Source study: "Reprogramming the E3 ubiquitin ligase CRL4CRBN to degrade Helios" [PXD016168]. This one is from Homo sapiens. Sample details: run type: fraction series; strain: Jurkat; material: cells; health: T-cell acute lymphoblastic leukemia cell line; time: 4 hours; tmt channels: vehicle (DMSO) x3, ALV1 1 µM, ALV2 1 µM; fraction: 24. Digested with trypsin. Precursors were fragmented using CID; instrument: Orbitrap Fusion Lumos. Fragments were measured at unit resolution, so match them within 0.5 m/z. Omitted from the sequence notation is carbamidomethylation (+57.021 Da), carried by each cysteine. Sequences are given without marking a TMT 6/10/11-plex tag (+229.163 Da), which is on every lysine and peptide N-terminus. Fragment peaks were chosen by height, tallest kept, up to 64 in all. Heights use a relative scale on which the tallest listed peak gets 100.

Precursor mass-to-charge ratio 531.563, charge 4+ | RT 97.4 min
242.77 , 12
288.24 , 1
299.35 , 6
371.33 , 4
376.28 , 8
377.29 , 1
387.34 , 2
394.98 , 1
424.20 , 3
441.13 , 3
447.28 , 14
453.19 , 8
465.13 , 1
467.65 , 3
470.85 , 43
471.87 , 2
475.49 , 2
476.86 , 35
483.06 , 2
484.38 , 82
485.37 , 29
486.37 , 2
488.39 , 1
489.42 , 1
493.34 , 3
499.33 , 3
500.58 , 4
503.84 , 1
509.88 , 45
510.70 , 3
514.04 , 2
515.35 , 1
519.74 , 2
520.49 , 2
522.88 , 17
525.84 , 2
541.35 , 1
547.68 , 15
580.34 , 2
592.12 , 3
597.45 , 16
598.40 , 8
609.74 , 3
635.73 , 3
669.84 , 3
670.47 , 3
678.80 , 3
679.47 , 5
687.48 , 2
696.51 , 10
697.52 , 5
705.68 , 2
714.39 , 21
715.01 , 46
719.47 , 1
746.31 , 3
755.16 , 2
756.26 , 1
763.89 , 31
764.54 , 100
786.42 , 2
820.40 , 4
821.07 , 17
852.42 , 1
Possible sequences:
- SHFTRPAGVSSAVIPVLR | high
Modified residues: only the fixed ones
Chemical formula: C93[13C]4H160N27[15N]O25
Theoretical neutral mass: 2122.2214 Da
Bond coverage: 4 of 17
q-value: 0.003
From protein: Nucleolar pre-ribosomal-associated protein 1 (URB1, O60287)
Residues: 1282-1299
Taxon: Homo sapiens
Measured neutral mass: 2122.223 Da
Order not shown by the fragments: S1-A12, V16-R18
Peak annotations: 387.34 y3, 484.38 y4, 242.77 y4++, 597.45 y5, 696.51 y6, 714.39 b12++, 476.86 b12+++, 763.89 b13++, 509.88 b13+++, 547.68 b14+++, 485.37 y4 13C, 598.40 y5 13C, 697.52 y6 13C